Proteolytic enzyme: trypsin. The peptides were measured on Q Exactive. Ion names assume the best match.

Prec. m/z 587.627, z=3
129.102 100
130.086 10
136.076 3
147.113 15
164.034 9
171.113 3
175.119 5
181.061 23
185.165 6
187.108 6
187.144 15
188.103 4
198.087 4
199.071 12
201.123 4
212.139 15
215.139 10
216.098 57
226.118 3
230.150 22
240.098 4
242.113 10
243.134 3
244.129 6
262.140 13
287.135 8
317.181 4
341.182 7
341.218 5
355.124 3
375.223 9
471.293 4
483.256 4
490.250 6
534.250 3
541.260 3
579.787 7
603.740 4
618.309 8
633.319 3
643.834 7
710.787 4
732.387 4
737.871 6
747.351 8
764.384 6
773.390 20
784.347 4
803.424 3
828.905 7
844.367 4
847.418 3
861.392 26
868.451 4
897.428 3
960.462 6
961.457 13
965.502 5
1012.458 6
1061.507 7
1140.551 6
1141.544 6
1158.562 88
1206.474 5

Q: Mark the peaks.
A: 147.113 [y1]; 262.140 [y2]; 375.223 [y3]; 490.250 [y4]; 618.309 [y5]; 747.351 [y6]; 861.392 [y7]; 960.462 [y8]; 1061.507 [y9]; 1158.562 [y10]; 579.787 [y10^2]; 643.834 [y11^2]; 737.871 [y13^2]; 773.390 [y14^2]; 216.098 [b2]; 287.135 [b3]; 129.102 [y1-18]; 130.086 [y1-17]; 244.129 [y2-18]; 844.367 [y7-17]; 1140.551 [y10-18]; 1141.544 [y10-17]; 764.384 [y14-18^2]; 828.905 [y15-17^2]; 198.087 [b2-18]; 199.071 [b2-17]; 188.103 [a2]; 201.123 [internal-TV]; 212.139 [internal-TK-18]; 230.150 [internal-TK]; 317.181 [internal-STK]; 541.260 [internal-PTVNE]

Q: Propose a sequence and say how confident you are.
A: SQASTKPTVNEQDLDK (confidence 99%)

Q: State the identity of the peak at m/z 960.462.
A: Ion: y8. m/z: 960.462. Corresponds to the last 8 residues (VNEQDLDK), charge 1+.

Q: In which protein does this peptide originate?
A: vesicle-fusing ATPase (VPS4B, A0A671YY05), residues 498 to 513.

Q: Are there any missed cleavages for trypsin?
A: No site was missed.